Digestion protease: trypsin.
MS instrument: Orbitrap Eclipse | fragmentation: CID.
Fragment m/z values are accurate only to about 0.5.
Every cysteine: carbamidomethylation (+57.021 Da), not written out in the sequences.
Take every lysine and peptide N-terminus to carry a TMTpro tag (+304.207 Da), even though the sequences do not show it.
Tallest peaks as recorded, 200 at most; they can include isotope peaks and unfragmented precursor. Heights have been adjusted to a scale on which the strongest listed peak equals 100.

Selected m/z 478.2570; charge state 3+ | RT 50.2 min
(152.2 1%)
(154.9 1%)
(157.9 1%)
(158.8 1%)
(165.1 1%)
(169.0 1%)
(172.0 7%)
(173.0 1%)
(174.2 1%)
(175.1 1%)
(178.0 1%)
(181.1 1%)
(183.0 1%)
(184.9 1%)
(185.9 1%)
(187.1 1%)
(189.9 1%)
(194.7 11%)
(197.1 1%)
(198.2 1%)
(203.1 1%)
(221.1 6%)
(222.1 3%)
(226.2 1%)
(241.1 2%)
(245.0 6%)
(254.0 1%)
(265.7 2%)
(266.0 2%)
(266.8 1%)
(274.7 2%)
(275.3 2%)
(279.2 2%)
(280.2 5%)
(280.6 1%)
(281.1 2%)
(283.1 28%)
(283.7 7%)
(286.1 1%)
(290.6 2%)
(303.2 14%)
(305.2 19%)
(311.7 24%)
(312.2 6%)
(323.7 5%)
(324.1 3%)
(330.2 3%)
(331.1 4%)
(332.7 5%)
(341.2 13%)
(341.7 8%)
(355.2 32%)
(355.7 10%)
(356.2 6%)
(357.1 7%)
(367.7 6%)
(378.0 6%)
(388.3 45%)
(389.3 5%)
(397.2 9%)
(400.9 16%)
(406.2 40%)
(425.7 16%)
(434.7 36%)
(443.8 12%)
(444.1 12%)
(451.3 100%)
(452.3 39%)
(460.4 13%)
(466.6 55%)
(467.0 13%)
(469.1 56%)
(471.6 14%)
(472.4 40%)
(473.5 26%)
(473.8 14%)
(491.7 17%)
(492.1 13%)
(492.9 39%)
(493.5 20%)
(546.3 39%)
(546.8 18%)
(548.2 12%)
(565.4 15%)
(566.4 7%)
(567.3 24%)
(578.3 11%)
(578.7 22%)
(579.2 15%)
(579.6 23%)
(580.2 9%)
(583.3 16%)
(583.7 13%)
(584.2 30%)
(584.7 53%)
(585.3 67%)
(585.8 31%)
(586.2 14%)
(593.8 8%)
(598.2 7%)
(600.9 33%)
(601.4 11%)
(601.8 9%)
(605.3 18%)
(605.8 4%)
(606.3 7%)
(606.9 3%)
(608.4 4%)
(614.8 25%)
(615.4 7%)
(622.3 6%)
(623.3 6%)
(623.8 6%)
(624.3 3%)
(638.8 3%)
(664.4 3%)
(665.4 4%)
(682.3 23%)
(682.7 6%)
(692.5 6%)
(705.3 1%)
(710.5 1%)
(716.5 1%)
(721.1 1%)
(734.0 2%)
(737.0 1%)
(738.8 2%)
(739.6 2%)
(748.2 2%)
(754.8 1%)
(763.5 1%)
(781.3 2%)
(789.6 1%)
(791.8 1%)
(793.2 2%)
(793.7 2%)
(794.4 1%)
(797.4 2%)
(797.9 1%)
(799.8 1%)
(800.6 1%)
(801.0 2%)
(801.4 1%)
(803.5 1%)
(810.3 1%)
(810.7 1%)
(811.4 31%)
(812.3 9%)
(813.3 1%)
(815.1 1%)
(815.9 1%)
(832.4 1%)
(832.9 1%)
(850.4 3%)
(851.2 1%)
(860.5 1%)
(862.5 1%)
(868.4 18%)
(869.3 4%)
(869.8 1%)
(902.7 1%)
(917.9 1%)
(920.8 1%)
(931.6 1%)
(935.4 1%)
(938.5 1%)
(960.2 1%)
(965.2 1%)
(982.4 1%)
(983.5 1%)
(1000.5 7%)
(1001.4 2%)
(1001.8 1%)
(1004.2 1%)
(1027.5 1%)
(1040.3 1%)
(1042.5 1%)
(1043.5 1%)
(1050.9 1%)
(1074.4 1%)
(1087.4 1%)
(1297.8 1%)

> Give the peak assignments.
  283.1 y2++
  311.7 y3++
  397.2 b4-H2O++
  406.2 b4++
  434.7 b5++
  451.3 y1+
  472.4 prec-H2O+++
  492.1 b6++
  548.2 y2-NH3+
  565.4 y2+
  566.4 y2+ 13C
  567.3 b2+
  605.3 y3-NH3+
  622.3 y3+
  664.4 b3-H2O+
  682.3 b3+
  811.4 b4+
  812.3 b4+ 13C
  850.4 b5-H2O+
  851.2 b5-H2O+ 13C
  868.4 b5+
  869.3 b5+ 13C

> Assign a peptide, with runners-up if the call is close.
FDDEGNK
How sure: secure, 99%

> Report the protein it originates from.
Large ribosomal subunit protein uL24 (rplX, A0A291QEB9), residues 90 to 96.